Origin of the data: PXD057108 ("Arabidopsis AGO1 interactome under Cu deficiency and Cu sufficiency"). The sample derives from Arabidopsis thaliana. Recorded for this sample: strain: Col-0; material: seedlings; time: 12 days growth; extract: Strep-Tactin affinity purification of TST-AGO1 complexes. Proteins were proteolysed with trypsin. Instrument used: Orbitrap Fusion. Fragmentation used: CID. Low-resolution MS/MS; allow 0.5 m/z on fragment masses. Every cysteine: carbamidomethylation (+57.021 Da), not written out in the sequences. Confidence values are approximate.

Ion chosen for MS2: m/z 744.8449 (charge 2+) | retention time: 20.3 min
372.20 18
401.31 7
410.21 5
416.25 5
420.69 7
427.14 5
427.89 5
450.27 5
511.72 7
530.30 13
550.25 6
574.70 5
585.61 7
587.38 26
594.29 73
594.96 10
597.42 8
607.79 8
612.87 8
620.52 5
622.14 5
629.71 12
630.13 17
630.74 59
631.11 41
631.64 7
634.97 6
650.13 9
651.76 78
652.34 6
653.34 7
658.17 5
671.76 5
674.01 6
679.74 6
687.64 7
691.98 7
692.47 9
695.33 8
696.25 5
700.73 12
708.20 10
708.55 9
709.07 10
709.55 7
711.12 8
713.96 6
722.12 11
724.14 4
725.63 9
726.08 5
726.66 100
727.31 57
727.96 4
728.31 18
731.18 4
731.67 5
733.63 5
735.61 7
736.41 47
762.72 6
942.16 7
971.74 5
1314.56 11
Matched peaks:
y12^2+ 651.76
y11^2+ 594.29
b6 631.11
y7^2+ 372.20
y5 530.30
b13 1314.56
b9-NH3 942.16
Proposed peptide: ADDNSQDGRGGLQR (99%)
Chemical formula: C56H93N23O25
Monoisotopic mass: 1487.6713 Da
Mass error: +2.7 ppm
Backbone bonds with an ion: 6 of 13
Stretches of unproven order: A1-D2, N4-Q6, G8-R9, G10-Q13